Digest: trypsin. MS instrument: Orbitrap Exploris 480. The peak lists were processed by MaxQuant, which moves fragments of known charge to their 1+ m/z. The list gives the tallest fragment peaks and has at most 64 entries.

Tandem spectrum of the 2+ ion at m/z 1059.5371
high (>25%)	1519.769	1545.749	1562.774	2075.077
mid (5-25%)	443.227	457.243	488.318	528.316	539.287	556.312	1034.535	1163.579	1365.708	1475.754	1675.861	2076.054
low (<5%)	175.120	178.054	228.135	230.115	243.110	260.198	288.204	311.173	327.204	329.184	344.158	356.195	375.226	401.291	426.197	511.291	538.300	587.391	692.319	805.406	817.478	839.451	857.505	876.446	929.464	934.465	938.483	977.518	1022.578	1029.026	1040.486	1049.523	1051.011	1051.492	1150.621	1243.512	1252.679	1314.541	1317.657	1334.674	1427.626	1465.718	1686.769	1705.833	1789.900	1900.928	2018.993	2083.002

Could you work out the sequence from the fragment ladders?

The uncharged mass of the precursor at m/z 1059.5371 (2+) is 2117.060 Da.

y ions, from the C-terminus, starting at water plus a proton (19.018):
y1 175.120: +156.102 = R
y2 288.204: +113.084 = L/I
y3 401.291: +113.087 = L/I
y4 488.318: +87.027 = S
y5 587.391: +99.073 = V
y7 817.478: +230.087 = a gap that may be E + T (this step gives no order)
y8 977.518: +160.040 = C(+57.02)
y9 1034.535: +57.017 = G
y10 1163.579: +129.044 = E
y11 1334.674: +171.095 = K(+43.01)
y12 1465.718: +131.044 = M
y13 1562.774: +97.056 = P
y14 1675.861: +113.087 = L/I
y15 1789.900: +114.039 = N
y17 2018.993: +229.093 = a gap that may be Q + T (this step gives no order)
The last y ion falls 99.07 short of MH+, which corresponds to V

With a proton (1.007) as the starting point, the b ladder from the N-terminus reads:
b? 329.184: +328.177 = a gap, not read here
b? 443.227: +114.043 = N
b? 556.312: +113.085 = L/I

Sequence with mass gaps: V[229.093 Da]NLPMK[+43.0058]EGC[+57.0215][230.087 Da]VSLLR. L stands for leucine or isoleucine, which have the same mass.

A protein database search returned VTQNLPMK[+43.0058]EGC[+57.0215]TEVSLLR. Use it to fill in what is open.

The gap of 229.093 is TQ, calculated 229.106.
The gap of 230.087 is TE, calculated 230.090.
Its calculated mass is 2117.061 Da, and the precursor gives 2117.060.

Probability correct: 90%
Matched peaks:
- 175.12: y1
- 228.14: internal NL
- 230.12: internal TQ
- 243.11: internal QN
- 288.20: y2
- 311.17: b3-H2O
- 329.18: b3
- 344.16: internal TQN
- 356.20: internal QNL
- 401.29: y3
- 426.20: b4-NH3
- 443.23: b4
- 457.24: internal TQNL
- 488.32: y4
- 528.32: a5
- 538.30: b5-H2O
- 539.29: b5-NH3
- 556.31: b5
- 587.39: y5
- 817.48: y7
- 938.48: b8-NH3
- 977.52: y8
- 1034.54: y9
- 1163.58: y10
- 1317.66: y11-NH3
- 1334.67: y11
- 1465.72: y12
- 1545.75: y13-NH3
- 1562.77: y13
- 1675.86: y14
- 1789.90: y15
- 1900.93: y16-NH3
- 2018.99: y17